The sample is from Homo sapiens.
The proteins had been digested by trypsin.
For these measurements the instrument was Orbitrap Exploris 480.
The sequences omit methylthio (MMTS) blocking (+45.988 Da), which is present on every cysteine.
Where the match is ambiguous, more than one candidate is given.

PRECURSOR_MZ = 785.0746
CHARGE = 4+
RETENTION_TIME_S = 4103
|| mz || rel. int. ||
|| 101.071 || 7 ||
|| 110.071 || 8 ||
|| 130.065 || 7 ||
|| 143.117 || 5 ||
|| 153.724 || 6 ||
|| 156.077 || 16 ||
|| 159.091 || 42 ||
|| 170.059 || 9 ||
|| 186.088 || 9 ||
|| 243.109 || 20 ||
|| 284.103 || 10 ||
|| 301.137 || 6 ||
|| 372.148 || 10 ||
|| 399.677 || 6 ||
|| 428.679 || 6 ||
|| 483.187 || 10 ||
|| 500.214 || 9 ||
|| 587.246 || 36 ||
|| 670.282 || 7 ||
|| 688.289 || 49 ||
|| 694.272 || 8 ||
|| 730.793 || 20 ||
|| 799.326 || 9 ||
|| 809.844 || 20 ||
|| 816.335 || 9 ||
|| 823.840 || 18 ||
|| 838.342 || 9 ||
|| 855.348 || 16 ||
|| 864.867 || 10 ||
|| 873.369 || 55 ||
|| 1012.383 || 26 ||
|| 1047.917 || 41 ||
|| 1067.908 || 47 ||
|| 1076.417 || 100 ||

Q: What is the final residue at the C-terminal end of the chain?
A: H, histidine.

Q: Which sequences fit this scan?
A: WNDDVCQRPYHWVCEAGLGQTSQESH
Match confidence: 99%

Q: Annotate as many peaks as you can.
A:
* 101.071 = Q immonium
* 110.071 = H immonium
* 156.077 = y1
* 159.091 = W immonium
* 186.088 = internal GQ
* 243.109 = y2
* 284.103 = b2-NH3
* 372.148 = y3
* 399.677 = y7-H2O++
* 428.679 = y8-NH3++
* 483.187 = y4-NH3
* 500.214 = y4
* 587.246 = y5
* 670.282 = y6-H2O
* 688.289 = y6
* 730.793 = b11++
* 799.326 = y7-NH3
* 816.335 = y7
* 823.840 = b12++
* 855.348 = y8-H2O
* 864.867 = b13-NH3++
* 873.369 = y8
* 1012.383 = b15++
* 1047.917 = b16++
* 1067.908 = b17-NH3++
* 1076.417 = b17++

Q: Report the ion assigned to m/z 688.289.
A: You are looking at y6 at m/z 688.289, which corresponds to the last 6 residues (TSQESH), charge 1+.

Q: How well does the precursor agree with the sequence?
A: The expected m/z is 785.0744, making the error +0.3 ppm.

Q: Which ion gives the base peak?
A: m/z 1076.417 corresponds to b17++, i.e. the first 17 residues (WNDDVCQRPYHWVCEAG), charge 2+.

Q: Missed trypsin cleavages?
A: None present.